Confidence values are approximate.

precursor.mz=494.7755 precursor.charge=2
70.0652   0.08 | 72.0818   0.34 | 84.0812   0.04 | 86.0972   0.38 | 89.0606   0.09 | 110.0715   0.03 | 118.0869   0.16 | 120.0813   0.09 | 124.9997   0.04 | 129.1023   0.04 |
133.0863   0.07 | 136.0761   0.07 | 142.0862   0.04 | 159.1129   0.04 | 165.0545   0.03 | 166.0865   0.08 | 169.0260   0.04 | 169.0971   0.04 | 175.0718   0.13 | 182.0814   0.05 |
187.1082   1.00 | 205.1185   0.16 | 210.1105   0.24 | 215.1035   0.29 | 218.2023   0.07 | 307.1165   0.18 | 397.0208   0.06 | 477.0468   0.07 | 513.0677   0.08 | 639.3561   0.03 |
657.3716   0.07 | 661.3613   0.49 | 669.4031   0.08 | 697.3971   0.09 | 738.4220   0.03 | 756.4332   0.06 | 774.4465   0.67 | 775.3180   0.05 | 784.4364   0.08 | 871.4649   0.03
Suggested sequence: DVIGRGVSSV
ID confidence: 99%
Mods: none
Theoretical neutral mass: 987.5349 Da
Error: +1.6 ppm
Bonds covered: 5 of 9
Taxon: Homo sapiens
Residues whose order the peaks leave open: D1-V2, G4-V7
Annotation:
118.0869,y1+
205.1185,y2+
661.3613,y7+
774.4465,y8+
215.1035,b2+
697.3971,b7+
784.4364,b8+
871.4649,b9+
756.4332,y8-H2O+
187.1082,a2+
669.4031,a7+
175.0718,SS internal
72.0818,imm(V)
86.0972,imm(L/I)

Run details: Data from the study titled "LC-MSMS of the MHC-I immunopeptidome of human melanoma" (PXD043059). Sample: Homo sapiens. These peptides were analyzed without prior protease digestion. What were the spectra measured on? orbitrap.